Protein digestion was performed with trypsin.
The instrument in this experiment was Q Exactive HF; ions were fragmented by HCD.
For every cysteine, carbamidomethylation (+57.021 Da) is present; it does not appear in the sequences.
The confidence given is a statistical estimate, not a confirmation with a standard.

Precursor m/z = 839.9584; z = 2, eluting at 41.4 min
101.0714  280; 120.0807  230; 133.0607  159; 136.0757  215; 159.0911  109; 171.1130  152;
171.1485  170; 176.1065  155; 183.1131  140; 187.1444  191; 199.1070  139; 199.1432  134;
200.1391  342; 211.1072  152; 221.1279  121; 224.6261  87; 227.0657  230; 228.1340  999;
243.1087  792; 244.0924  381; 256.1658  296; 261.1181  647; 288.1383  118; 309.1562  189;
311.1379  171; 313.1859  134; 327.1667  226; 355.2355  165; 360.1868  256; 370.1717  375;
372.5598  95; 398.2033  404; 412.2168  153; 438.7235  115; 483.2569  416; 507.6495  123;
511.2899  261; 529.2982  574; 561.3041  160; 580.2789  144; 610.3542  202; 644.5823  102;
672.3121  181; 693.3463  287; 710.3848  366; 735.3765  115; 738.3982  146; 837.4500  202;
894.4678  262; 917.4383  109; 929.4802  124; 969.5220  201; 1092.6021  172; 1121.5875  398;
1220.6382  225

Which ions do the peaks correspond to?
133.0607 → y1
261.1181 → y2
360.1868 → y3
969.5220 → y10
228.1340 → b2
412.2168 → b4
710.3848 → b7
894.4678 → b9
1121.5875 → b12
243.1087 → y2-H2O
244.0924 → y2-NH3
211.1072 → b2-NH3
580.2789 → b6-NH3
693.3463 → b7-NH3
101.0714 → a1
200.1391 → a2
256.1658 → internal VGV
355.2355 → internal VGVV
370.1717 → internal PSGQ
483.2569 → internal PSGQL
511.2899 → internal PSAVGV

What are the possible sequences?
1. QVPSGQLPSAVGVVVQN (0.99)